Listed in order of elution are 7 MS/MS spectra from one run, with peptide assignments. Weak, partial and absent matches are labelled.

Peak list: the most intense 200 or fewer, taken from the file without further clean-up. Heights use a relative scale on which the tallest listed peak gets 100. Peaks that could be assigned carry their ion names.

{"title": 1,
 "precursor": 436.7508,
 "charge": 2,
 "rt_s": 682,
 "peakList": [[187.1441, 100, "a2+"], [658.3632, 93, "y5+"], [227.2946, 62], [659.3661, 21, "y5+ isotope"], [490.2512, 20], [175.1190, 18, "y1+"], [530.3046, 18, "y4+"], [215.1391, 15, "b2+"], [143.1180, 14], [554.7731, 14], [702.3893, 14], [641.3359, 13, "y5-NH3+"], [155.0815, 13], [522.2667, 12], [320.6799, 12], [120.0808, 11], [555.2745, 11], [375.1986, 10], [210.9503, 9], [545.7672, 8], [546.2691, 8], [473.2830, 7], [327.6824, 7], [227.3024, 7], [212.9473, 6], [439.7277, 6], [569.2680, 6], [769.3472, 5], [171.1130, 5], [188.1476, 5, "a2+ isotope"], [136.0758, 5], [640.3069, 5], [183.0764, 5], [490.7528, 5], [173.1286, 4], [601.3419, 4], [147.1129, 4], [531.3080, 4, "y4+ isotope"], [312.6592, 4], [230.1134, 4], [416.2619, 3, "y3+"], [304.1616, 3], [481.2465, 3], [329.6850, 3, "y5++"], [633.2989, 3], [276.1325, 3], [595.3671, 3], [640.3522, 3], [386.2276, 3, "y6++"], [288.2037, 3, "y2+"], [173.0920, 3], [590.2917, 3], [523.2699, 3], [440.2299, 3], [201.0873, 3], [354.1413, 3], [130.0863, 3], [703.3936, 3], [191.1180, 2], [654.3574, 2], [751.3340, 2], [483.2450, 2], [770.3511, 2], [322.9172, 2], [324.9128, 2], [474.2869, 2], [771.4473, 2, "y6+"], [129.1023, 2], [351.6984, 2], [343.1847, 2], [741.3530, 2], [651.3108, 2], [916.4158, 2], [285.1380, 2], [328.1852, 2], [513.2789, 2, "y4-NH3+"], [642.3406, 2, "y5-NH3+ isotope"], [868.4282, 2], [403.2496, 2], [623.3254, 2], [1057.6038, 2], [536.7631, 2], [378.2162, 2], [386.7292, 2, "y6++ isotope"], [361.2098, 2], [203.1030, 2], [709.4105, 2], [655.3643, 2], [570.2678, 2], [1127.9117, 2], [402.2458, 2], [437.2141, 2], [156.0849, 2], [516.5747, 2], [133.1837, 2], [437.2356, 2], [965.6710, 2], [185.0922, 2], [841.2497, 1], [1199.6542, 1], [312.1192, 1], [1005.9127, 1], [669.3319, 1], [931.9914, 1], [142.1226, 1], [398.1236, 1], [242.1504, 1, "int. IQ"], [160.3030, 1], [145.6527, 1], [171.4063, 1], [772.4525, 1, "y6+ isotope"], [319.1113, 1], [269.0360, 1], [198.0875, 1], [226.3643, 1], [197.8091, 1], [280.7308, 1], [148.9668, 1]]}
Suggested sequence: TIQNQLR
Certainty: 99%

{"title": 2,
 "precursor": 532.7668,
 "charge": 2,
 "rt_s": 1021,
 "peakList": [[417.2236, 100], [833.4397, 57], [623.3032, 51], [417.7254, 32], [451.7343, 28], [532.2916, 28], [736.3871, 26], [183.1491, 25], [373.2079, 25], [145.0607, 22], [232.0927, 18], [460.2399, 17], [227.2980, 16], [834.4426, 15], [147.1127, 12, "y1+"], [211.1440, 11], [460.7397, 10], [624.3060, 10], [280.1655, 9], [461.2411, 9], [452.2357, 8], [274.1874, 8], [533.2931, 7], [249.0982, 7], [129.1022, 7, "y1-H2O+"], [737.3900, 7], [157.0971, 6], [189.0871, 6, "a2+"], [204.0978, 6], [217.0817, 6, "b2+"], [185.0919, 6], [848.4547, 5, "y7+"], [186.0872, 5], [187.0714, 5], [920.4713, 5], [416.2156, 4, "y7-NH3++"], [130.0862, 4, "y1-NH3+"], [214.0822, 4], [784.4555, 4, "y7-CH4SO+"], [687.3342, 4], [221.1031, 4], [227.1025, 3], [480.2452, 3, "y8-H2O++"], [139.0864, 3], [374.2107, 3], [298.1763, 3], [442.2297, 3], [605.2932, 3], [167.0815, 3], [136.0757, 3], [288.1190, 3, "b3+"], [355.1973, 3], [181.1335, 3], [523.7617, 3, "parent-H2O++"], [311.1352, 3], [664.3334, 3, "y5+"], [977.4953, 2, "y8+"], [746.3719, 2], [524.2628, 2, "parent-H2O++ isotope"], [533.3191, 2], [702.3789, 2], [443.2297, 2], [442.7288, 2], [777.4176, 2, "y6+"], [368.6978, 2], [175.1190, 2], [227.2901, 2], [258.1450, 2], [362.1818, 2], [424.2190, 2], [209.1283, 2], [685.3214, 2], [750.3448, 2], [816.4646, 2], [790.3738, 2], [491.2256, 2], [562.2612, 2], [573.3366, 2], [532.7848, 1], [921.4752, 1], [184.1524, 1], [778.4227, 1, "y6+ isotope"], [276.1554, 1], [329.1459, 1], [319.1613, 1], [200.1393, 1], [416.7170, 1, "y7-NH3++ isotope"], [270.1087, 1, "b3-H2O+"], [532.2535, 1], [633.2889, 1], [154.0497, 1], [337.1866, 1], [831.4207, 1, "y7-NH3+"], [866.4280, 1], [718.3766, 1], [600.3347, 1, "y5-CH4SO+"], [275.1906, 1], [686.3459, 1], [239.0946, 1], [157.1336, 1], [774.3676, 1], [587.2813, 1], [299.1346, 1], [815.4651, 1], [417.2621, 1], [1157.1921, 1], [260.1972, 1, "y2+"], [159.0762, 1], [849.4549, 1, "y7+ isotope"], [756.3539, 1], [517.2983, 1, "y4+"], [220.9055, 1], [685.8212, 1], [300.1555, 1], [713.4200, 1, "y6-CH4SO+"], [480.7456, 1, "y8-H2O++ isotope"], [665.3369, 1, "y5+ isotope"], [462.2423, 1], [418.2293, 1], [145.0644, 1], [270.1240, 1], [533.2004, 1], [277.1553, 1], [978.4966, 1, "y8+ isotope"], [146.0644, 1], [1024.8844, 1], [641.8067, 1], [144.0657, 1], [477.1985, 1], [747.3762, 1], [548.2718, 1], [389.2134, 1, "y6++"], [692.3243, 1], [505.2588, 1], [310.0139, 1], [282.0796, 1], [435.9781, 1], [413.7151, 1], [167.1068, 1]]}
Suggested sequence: SEAIM[+15.9949]EQLK
Certainty: 90%

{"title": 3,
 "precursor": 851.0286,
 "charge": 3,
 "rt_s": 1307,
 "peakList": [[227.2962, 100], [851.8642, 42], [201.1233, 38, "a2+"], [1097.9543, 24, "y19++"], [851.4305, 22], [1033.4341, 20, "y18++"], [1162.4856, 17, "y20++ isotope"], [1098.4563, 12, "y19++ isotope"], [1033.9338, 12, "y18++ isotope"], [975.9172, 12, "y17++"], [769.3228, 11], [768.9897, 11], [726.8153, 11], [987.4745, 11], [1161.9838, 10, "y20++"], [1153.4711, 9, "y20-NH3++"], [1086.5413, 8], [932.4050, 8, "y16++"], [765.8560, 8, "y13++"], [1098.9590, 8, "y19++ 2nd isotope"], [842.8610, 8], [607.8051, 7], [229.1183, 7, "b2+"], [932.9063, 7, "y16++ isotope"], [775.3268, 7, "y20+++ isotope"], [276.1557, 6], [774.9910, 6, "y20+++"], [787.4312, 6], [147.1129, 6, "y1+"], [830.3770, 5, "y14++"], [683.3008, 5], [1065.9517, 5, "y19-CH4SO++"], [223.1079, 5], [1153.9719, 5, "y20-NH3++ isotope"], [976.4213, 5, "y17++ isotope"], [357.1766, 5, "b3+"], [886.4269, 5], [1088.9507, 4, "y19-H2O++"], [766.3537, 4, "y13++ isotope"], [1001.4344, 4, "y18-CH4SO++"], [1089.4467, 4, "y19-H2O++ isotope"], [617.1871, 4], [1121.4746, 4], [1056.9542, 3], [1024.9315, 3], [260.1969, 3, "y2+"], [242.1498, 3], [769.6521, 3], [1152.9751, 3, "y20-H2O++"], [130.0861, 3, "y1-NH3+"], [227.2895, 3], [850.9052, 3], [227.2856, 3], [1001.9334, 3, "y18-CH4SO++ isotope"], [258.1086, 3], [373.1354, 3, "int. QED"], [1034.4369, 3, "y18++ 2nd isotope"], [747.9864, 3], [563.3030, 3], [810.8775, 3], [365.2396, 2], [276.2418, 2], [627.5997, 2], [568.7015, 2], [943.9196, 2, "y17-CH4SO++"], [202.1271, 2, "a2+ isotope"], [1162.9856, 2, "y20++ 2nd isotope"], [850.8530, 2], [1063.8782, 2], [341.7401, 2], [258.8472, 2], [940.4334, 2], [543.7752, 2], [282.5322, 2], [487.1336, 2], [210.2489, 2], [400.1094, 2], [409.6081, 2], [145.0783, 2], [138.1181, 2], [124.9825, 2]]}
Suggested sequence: DIQEDSGM[+15.9949]EPRNEEEGNSEEIK
Certainty: 90%

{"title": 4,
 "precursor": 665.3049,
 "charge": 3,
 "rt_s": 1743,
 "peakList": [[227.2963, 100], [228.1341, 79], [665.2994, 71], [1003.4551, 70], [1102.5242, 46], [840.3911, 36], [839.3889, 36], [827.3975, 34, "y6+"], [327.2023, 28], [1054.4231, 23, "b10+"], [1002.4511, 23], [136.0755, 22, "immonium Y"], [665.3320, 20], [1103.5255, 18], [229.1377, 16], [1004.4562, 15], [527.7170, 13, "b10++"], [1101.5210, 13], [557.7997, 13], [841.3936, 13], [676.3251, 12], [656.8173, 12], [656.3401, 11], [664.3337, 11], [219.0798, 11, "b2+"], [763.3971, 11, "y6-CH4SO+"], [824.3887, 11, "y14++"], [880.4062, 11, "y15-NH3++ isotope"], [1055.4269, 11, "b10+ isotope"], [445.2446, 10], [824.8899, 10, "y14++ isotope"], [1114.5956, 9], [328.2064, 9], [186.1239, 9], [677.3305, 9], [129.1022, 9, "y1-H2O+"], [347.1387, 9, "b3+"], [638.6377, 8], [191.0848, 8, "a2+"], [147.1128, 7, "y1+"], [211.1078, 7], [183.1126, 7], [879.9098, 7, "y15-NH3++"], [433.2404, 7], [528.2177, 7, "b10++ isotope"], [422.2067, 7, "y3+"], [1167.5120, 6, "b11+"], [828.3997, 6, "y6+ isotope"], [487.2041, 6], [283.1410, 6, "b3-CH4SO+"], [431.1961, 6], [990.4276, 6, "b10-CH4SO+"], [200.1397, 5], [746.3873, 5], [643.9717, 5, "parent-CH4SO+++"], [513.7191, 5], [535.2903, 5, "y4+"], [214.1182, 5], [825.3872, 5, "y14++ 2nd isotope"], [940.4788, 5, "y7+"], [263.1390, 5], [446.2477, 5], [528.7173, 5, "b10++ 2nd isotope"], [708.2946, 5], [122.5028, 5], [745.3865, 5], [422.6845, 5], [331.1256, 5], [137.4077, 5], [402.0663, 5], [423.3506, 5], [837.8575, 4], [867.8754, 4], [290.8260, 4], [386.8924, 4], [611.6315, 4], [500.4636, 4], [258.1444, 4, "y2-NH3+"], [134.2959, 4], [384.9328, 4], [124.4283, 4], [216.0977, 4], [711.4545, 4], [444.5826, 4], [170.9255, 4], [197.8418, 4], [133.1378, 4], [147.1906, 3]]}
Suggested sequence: M[+15.9949]AQPAHASDEIYEIM[+15.9949]QK
Certainty: 90%

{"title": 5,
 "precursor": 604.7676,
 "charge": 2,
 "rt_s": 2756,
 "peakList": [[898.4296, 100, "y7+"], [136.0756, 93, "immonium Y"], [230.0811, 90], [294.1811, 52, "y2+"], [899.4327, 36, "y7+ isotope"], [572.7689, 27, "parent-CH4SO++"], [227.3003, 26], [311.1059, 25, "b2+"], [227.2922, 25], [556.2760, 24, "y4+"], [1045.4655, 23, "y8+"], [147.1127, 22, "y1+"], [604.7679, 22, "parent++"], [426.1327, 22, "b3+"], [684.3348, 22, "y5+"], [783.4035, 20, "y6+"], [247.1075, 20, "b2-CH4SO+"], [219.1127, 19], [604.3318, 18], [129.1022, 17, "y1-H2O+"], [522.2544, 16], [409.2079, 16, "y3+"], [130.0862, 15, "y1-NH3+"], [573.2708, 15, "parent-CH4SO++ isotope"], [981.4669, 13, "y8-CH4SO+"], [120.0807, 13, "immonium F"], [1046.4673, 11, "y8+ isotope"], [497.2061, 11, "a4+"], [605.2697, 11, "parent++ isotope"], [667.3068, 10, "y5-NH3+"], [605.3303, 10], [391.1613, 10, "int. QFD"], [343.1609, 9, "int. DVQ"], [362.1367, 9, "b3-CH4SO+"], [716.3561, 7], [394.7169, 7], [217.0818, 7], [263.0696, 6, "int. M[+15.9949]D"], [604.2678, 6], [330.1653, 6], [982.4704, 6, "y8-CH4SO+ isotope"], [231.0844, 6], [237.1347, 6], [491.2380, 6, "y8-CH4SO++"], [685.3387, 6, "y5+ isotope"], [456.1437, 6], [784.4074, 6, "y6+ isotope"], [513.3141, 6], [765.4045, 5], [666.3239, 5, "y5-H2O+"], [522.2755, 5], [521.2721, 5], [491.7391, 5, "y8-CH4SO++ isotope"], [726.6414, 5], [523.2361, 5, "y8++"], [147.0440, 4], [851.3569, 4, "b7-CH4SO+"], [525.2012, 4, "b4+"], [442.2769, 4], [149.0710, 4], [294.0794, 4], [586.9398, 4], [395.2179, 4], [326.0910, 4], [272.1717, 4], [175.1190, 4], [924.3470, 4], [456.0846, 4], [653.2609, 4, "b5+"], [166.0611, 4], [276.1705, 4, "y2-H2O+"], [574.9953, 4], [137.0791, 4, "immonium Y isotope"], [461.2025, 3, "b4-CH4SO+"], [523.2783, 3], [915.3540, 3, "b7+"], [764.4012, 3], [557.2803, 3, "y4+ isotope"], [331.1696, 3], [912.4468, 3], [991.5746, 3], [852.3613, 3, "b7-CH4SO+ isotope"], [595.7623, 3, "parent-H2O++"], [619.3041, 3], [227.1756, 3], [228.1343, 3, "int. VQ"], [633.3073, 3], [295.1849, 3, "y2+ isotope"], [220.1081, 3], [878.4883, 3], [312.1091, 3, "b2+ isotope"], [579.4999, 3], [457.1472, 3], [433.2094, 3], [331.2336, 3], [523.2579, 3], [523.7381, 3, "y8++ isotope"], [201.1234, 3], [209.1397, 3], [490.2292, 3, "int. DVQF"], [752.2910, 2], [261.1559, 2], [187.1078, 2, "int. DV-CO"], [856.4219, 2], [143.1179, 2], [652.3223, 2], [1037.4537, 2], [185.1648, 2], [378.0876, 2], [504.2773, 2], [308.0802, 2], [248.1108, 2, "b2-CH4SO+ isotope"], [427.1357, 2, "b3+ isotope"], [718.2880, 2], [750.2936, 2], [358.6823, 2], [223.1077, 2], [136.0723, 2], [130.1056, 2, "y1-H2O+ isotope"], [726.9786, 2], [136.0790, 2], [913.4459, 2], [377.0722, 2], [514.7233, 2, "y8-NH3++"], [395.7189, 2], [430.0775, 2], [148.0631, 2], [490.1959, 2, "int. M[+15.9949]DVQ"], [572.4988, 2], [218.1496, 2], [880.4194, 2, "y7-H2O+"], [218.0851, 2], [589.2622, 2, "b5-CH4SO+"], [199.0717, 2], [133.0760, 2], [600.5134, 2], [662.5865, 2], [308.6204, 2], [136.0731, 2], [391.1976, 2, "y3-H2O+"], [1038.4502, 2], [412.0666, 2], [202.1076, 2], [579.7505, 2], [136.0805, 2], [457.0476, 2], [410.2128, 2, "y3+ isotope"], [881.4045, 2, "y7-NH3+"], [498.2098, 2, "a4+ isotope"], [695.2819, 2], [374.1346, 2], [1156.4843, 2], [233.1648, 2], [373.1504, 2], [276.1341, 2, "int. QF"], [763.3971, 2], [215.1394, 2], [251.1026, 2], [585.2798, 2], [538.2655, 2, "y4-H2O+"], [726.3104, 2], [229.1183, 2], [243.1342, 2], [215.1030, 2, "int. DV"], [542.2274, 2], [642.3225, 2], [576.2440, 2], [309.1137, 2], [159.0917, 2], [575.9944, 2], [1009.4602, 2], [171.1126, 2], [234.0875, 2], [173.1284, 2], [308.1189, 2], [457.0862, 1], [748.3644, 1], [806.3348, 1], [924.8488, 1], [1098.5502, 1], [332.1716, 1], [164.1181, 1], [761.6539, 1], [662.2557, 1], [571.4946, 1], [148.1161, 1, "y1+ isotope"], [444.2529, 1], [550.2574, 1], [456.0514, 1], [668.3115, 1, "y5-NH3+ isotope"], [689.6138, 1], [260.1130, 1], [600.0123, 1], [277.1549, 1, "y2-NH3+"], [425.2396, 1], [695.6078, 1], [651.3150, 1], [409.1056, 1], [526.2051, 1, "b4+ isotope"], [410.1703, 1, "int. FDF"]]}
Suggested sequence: YM[+15.9949]DVQFDFK
Certainty: 99%

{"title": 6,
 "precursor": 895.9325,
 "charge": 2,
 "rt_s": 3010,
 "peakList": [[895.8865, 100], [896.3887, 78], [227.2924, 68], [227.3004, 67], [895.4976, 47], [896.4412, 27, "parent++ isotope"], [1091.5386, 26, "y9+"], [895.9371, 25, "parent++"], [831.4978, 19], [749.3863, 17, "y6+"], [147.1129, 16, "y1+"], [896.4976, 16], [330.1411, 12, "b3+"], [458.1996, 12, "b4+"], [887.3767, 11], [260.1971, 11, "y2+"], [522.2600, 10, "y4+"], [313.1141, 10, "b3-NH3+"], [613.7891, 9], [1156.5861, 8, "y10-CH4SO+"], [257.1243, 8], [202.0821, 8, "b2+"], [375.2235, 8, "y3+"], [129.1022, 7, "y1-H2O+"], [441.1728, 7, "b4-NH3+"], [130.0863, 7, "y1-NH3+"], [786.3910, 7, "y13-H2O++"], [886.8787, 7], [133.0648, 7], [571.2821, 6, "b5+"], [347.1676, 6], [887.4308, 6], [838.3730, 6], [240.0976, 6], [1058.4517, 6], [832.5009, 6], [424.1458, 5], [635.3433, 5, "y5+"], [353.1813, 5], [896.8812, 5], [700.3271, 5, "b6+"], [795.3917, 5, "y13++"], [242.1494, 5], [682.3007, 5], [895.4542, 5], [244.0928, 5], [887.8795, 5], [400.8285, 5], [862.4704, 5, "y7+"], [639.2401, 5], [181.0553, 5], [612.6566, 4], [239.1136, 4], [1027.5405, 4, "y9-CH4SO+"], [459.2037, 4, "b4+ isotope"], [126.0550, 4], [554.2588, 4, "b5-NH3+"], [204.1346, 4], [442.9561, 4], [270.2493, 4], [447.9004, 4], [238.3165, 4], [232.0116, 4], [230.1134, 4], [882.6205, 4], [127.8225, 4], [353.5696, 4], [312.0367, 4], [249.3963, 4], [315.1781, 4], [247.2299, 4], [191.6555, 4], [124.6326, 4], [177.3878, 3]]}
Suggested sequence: SNQQLENDLNLM[+15.9949]DIK
Certainty: 99%

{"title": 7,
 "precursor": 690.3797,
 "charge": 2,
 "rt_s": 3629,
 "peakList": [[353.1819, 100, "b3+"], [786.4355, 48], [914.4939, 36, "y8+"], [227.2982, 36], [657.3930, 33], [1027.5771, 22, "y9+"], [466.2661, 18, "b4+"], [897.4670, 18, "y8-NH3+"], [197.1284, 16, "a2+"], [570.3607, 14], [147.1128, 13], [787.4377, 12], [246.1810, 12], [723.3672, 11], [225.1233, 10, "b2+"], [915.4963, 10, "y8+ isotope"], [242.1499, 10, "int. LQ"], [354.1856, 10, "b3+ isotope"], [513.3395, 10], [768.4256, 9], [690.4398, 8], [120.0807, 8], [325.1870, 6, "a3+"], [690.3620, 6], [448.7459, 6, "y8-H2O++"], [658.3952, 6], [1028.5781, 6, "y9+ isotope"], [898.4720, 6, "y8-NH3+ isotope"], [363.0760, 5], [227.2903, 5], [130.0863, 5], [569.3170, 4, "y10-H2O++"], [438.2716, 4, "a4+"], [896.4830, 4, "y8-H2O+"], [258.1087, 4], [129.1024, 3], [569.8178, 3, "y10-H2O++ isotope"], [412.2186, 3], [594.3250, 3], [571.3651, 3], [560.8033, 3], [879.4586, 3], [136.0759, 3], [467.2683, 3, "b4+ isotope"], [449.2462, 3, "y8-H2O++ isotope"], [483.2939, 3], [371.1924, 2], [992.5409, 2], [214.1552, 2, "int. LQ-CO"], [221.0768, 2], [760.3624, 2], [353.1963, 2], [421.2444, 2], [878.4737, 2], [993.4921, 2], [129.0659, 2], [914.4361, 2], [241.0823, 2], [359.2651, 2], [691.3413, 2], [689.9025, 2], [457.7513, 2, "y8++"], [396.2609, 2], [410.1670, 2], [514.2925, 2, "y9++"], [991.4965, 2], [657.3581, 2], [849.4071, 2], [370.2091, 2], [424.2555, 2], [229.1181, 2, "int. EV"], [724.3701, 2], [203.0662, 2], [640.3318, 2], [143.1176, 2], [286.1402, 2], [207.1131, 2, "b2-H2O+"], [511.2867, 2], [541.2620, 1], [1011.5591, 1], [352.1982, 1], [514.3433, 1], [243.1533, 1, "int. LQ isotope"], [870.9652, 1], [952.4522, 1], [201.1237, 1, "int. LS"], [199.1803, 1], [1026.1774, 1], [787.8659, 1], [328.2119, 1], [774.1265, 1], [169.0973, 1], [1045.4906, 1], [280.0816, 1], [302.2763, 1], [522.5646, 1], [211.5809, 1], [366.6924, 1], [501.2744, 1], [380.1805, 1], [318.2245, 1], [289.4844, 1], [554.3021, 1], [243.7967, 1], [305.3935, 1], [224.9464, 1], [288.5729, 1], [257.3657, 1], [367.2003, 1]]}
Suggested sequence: [-17.0265]-QLQLSEVPVLDR
Certainty: 80%

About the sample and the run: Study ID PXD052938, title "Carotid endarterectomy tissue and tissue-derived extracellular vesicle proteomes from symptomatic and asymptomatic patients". Species sampled: Homo sapiens. Tissue was pulverised and extracted in RIPA buffer. EVs were isolated by collagenase digestion, size exclusion chromatography and density gradient ultracentrifugation. Digestion used the PreOmics iST kit (Lys-C/trypsin). Label-free LC-MS/MS was run on an Orbitrap Exploris 480. The peptides result from digestion with trypsin. Run on Orbitrap Exploris 480, fragmented with HCD.